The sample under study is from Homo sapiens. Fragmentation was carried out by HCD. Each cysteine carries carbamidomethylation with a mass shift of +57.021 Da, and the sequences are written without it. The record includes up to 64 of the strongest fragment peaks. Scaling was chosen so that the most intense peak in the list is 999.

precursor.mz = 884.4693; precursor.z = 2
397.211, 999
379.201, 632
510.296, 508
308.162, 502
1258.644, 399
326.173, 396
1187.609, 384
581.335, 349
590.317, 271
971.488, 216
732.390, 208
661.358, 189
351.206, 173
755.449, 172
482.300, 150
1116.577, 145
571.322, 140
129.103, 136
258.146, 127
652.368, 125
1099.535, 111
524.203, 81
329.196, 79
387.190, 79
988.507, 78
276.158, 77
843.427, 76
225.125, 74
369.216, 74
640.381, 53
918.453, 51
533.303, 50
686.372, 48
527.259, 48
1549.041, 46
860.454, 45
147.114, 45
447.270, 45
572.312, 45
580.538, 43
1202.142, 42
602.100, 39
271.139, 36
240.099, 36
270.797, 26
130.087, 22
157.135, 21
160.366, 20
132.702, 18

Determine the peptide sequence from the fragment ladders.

The 2+ precursor at m/z 884.4693 corresponds to a neutral mass of 1766.924 Da.

Starting from water plus a proton (19.018), the y series reads from the C-terminus:
y1 147.114: +128.096 = K
y2 276.158: +129.044 = E
y4 533.303: +257.145 = a gap consistent with E + K, or R + T
y5 590.317: +57.014 = G
y6 661.358: +71.041 = A
y7 732.390: +71.032 = A
y8 860.454: +128.064 = Q
y9 988.507: +128.053 = Q
y10 1116.577: +128.070 = Q
y11 1187.609: +71.032 = A
y12 1258.644: +71.035 = A
Remaining mass between the last y ion and MH+: 509.29 = an open gap

With a proton (1.007) as the starting point, the b ladder from the N-terminus reads:
b? 225.125: +224.118 = an open gap
b? 326.173: +101.048 = T
b? 397.211: +71.038 = A
b? 510.296: +113.085 = L/I
b? 581.335: +71.039 = A
b? 652.368: +71.033 = A

What the steps support is [224.118]TALAAQQQAAG[257.145]EK; they leave the rest open. Mass does not tell L from I, so L stands for either.

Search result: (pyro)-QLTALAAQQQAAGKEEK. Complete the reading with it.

(pyro)-QL accounts for the 224.118 gap (calc. 224.116).
KE accounts for the 257.145 gap (calc. 257.138).
Its calculated mass is 1766.916 Da, and the precursor gives 1766.924.

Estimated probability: 99%
Fragment ions:
129.10: y1-H2O
130.09: y1-NH3
147.11: y1
225.13: b2
258.15: y2-H2O
276.16: y2
308.16: b3-H2O
326.17: b3
369.22: a4
379.20: b4-H2O
387.19: y3-H2O
397.21: b4
482.30: a5
510.30: b5
533.30: y4
572.31: y5-H2O
581.34: b6
590.32: y5
652.37: b7
661.36: y6
686.37: y13++
732.39: y7
843.43: y8-NH3
860.45: y8
971.49: y9-NH3
988.51: y9
1099.54: y10-NH3
1116.58: y10
1187.61: y11
1258.64: y12